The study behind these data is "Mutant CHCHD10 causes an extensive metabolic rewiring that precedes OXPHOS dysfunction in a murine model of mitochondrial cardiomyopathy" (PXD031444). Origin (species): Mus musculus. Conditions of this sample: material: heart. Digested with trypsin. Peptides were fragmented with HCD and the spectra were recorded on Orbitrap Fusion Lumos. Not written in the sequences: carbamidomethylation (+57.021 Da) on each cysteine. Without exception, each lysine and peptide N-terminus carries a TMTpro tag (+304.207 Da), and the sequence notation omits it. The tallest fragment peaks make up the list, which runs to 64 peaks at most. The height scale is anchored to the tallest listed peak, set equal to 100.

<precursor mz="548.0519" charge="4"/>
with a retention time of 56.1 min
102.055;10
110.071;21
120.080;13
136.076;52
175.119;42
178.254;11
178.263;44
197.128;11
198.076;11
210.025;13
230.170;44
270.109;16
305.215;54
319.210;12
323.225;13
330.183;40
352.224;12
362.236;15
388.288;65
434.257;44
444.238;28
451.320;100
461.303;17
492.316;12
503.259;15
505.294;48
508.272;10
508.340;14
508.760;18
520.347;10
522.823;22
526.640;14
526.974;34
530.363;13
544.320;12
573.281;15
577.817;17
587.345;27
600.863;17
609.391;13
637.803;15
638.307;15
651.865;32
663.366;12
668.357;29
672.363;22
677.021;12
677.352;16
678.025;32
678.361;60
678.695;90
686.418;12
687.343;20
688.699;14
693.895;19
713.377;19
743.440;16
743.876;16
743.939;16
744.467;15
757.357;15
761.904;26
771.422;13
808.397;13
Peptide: RIQ(+0.98)LVEEELDRAQER
Confidence: fairly confident
Modifications: deamidation on Q3; Formula: C86[13C]7H158N26[15N]2O32; Precursor error: +0.6 ppm; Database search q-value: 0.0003; Measured neutral mass: 2188.178 Da
Annotation: 102.055 -> imm E, 175.119 -> y1, 305.215 -> whole tag, 330.183 -> y5^2, 352.224 -> b3^2, 444.238 -> y7^2, 503.259 -> y4, 508.760 -> y8^2, 522.823 -> b6^2, 573.281 -> y9^2, 587.345 -> b7^2, 637.803 -> y10^2, 638.307 -> y10^2 isotope, 651.865 -> b8^2, 672.363 -> b14^3, 686.418 -> b3-NH3, 687.343 -> y11^2, 743.876 -> y12^2, 757.357 -> y6-NH3, 808.397 -> y13^2